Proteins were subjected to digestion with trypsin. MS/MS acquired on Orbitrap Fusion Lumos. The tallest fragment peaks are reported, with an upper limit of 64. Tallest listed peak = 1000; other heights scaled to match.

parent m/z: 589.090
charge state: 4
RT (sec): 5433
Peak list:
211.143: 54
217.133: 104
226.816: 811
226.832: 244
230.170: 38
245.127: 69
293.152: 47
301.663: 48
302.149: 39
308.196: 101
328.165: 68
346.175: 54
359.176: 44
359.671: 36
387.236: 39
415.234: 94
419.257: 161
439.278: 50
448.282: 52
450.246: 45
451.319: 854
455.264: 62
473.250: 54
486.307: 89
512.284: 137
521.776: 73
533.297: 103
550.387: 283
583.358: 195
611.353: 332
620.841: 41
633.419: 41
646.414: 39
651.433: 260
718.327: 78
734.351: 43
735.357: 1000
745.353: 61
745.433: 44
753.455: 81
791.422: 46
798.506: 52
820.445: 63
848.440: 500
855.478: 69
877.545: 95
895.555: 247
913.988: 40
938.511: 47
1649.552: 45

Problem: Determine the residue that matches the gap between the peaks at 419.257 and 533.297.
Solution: A residue mass of 114.043, that of asparagine (N), matches the observed gap of 114.040.

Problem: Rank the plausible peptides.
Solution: [TMTpro]-NNSDLPPLFGVPFTVK[TMTpro], 0.99

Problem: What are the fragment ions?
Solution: 211.143 -> int(LP); 217.133 -> int(PF-CO); 245.127 -> int(PF); 308.196 -> int(LPP); 328.165 -> int(PFT-H2O); 346.175 -> int(PFT); 415.234 -> int(PLFG); 419.257 -> b1; 439.278 -> y5-H2O 2+; 448.282 -> y5 2+; 451.319 -> y1; 455.264 -> int(PPLF); 512.284 -> int(PPLFG); 533.297 -> b2; 550.387 -> y2; 611.353 -> int(PPLFGV); 633.419 -> y3-H2O; 651.433 -> y3; 718.327 -> b4-NH3; 735.357 -> b4; 753.455 -> y11 2+; 798.506 -> y4; 820.445 -> a5; 848.440 -> b5; 877.545 -> y5-H2O; 895.555 -> y5

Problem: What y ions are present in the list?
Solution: y1, y2, y3, y4, y5 and y11.

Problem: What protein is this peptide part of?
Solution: Putative amidase (Bd2708, Q6MJR1), residues 66 to 81.